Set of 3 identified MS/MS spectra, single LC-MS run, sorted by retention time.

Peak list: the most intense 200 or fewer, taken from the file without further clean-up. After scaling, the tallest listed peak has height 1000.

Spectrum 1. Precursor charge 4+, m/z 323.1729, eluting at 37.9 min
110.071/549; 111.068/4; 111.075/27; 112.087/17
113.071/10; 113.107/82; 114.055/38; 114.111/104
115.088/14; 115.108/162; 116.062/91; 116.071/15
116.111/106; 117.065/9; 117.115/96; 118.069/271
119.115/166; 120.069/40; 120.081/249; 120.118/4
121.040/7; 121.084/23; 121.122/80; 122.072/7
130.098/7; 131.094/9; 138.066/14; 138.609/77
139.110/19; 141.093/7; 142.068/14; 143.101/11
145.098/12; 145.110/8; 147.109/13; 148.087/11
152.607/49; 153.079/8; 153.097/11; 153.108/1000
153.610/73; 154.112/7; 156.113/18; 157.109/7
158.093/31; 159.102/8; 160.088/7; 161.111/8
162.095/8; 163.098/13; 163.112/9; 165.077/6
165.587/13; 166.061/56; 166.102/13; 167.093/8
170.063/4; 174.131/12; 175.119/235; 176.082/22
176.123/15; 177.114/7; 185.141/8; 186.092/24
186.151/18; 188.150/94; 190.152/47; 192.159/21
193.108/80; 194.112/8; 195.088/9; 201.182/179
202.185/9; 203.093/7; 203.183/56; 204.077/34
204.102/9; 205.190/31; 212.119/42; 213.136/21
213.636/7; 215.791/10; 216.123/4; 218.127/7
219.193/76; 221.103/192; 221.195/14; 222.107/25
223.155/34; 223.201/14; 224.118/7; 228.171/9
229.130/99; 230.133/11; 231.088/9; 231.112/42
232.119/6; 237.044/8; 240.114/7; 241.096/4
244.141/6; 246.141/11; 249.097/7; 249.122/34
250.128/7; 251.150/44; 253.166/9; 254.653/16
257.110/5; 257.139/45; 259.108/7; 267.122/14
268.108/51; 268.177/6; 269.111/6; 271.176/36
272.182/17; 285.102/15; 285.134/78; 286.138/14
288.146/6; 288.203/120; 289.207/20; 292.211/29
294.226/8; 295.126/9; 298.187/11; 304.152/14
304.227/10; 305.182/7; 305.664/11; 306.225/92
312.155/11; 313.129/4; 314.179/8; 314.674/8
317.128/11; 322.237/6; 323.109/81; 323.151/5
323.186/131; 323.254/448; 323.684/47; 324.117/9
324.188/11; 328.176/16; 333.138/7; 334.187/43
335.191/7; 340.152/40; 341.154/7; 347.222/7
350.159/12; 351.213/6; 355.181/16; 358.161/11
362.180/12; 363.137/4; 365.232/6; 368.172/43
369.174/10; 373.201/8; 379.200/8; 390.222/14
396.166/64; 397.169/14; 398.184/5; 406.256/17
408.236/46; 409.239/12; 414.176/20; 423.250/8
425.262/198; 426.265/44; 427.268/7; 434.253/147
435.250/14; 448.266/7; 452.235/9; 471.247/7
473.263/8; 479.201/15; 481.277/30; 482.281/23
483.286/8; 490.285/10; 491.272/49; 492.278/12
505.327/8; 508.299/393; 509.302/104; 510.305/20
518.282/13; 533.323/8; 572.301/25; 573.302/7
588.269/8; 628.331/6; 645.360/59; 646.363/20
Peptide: (itraq8)-EFHM(ox)HLR
P(correct): 99%
Runners-up: n/a
Precursor mass error: -2.2 ppm; Explained intensity: 35%; Neutral mass: 1288.662 Da; Residues the ladder does not order: none
Marked peaks: 110.071: immonium H, 508.299: y4-CH4SO, 175.119: y1, 425.262: y3, 119.115: tag reporter, 115.108: tag reporter, 434.253: b1, 288.203: y2, 116.111: tag reporter, 114.111: tag reporter, 509.302: y4-CH4SO iso1, 117.115: tag reporter, 113.107: tag reporter, 121.122: tag reporter, 645.360: y5-CH4SO, 408.236: y3-NH3, 426.265: y3 iso1, 271.176: y2-NH3, 158.093: y1-NH3, 111.075: immonium H iso1, 572.301: y4, 213.136: y3^2+, 510.305: y4-CH4SO iso2, 289.207: y2 iso1, 646.363: y5-CH4SO iso1, 112.087: immonium R-NH3, 406.256: a1, 355.181: y5^2+, 176.123: y1 iso1, 409.239: y3-NH3 iso1, 427.268: y3 iso2, 157.109: y1-H2O, 573.302: y4 iso1, 213.636: y3^2+ iso1, 398.184: internal-M(ox)HL, 120.118: tag reporter

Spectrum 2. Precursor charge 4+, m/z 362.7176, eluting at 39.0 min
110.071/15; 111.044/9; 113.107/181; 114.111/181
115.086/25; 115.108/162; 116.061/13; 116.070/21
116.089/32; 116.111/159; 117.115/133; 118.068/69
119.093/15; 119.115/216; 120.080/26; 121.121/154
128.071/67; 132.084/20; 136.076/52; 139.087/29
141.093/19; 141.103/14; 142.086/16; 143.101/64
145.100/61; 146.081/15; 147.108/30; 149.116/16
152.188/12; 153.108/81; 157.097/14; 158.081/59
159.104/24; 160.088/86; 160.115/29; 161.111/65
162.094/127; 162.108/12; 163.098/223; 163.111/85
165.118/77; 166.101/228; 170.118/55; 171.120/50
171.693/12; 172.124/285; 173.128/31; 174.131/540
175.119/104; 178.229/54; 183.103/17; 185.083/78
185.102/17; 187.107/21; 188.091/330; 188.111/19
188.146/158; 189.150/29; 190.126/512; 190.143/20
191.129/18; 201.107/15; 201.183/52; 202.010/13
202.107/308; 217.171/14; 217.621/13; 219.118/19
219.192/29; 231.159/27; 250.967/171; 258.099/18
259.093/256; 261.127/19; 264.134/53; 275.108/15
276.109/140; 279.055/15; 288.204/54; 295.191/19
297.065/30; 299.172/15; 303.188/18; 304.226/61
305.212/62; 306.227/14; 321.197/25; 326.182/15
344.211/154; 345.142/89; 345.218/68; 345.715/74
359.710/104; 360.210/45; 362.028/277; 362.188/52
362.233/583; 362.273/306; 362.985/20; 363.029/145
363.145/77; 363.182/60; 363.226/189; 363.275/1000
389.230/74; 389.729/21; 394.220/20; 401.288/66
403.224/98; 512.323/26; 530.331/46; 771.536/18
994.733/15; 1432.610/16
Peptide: (itraq8)-RQESLELIR
P(correct): 90%
Runners-up: n/a
Precursor mass error: -3.3 ppm; Explained intensity: 18%; Neutral mass: 1446.841 Da; Residues the ladder does not order: none
Marked peaks: 119.115: tag reporter, 114.111: tag reporter, 113.107: tag reporter, 115.108: tag reporter, 116.111: tag reporter, 121.121: tag reporter, 117.115: tag reporter, 359.710: b3^2+, 175.119: y1, 403.224: b4^2+, 401.288: y3, 305.212: whole tag, 288.204: y2, 530.331: y4, 360.210: b3^2+ iso1, 231.159: b1^2+, 512.323: y4-H2O, 394.220: b4-H2O^2+, 295.191: b2^2+

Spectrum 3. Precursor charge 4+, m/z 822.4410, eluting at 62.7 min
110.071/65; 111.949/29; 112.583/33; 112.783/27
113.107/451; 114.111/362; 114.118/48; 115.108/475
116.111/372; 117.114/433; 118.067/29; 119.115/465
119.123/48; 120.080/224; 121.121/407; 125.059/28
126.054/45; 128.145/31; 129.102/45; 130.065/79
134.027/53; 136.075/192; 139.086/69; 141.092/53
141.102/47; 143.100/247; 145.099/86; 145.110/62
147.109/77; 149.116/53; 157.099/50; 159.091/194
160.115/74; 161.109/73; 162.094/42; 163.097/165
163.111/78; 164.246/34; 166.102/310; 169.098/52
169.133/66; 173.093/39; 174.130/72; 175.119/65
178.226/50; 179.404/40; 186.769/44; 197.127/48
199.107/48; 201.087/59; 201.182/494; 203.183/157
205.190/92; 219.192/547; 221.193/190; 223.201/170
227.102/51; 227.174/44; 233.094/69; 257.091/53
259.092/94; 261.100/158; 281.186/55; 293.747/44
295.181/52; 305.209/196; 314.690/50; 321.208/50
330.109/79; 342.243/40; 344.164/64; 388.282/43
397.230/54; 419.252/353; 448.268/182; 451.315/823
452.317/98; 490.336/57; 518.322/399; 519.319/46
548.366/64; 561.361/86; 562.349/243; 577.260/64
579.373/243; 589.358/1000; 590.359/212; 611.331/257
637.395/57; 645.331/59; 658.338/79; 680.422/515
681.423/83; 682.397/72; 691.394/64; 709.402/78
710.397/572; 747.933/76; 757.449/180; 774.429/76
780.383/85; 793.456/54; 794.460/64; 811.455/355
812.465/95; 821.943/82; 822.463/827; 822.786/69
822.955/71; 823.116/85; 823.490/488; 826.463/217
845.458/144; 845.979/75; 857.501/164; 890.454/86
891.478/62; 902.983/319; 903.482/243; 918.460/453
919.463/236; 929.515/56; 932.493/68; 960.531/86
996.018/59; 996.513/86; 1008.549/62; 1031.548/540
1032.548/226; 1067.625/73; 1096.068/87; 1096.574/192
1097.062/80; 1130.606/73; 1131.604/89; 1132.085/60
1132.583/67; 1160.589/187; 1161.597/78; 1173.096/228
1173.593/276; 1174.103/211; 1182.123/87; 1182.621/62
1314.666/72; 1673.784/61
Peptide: [+304.2054]-NVAPAC[+58.0055]LPEK[+304.2054]DWAEATLMTQK[+304.2054]
P(correct): 90%
Runners-up: n/a
Neutral mass: 3285.735 Da
Marked peaks: 589.358: b3, 451.315: y1, 1031.548: b7, 680.422: y3, 115.108: tag reporter, 119.115: tag reporter, 918.460: b6, 113.107: tag reporter, 117.114: tag reporter, 121.121: tag reporter, 518.322: b2, 116.111: tag reporter, 114.111: tag reporter, 811.455: y4, 419.252: b1, 902.983: b11^2+, 1173.593: b16-H2O^2+ iso1, 579.373: y2, 562.349: y2-NH3, 903.482: b11^2+ iso1, 919.463: b6 iso1, 1173.096: b16-H2O^2+, 1032.548: b7 iso1, 590.359: b3 iso1, 1174.103: b16-H2O^2+ iso2, 305.209: whole tag, 159.091: immonium W, 1096.574: b14^2+ iso1, 757.449: b5, 845.458: b10^2+, 452.317: y1 iso1, 812.465: y4 iso1, 1182.123: b16^2+, 1096.068: b14^2+, 561.361: a3, 996.513: b12^2+ iso1, 681.423: y3 iso1, 330.109: internal-PAC[+58.0055], 774.429: internal-PEK[+304.2054]D, 233.094: internal-MT, 1008.549: y6-NH3, 1182.621: b16^2+ iso1, 996.018: b12^2+, 201.087: internal-AE, 397.230: y4-H2O^2+, 793.456: y4-H2O, 169.098: internal-AP, 227.102: internal-PE, 114.118: tag reporter, 199.107: internal-PE-CO, 119.123: tag reporter, 141.102: internal-AP-CO

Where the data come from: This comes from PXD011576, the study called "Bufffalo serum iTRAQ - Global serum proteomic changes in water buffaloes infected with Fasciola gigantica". Sample organism: Bos taurus. The study examines how infection with the liver fluke Fasciola gigantica changes the serum proteome of water buffaloes, in search of diagnostic biomarkers. Infected and mock-infected buffaloes were sampled at 3, 42 and 70 days post-infection, and pooled serum samples were compared by iTRAQ 8-plex labelling. Selected proteins were then validated by PRM. Serum depleted of abundant proteins (ProteoMiner), trypsin digested, iTRAQ 8-plex labelled, pooled, high-pH reversed-phase fractionated; nanoLC C18 on Orbitrap Fusion Lumos, positive DDA. Digestion protease: trypsin. Fragmentation by HCD.